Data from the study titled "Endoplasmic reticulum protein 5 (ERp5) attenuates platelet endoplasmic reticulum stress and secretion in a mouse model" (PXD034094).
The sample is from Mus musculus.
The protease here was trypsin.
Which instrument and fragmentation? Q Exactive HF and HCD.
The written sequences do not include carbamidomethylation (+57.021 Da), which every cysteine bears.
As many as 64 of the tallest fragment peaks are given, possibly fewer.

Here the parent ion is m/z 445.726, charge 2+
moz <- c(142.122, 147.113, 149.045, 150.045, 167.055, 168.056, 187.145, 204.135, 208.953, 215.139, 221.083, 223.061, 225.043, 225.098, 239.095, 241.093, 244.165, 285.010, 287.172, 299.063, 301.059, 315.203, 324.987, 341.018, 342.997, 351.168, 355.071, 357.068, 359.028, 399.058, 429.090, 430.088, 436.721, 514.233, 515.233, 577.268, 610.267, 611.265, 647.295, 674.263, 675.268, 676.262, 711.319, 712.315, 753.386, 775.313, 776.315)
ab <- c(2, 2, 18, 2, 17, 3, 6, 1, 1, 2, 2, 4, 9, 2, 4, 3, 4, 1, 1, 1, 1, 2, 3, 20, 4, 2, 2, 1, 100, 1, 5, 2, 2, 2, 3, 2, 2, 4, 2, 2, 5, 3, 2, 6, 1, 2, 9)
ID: HSHVDAPK
How sure: favoured
Could also be: none
Precursor neutral mass: 889.437 Da
Annotated peaks:
y1 147.113
y2 244.165
y3 315.203
y7 753.386
b2 225.098
b6 647.295
precursor-18^2+ 436.721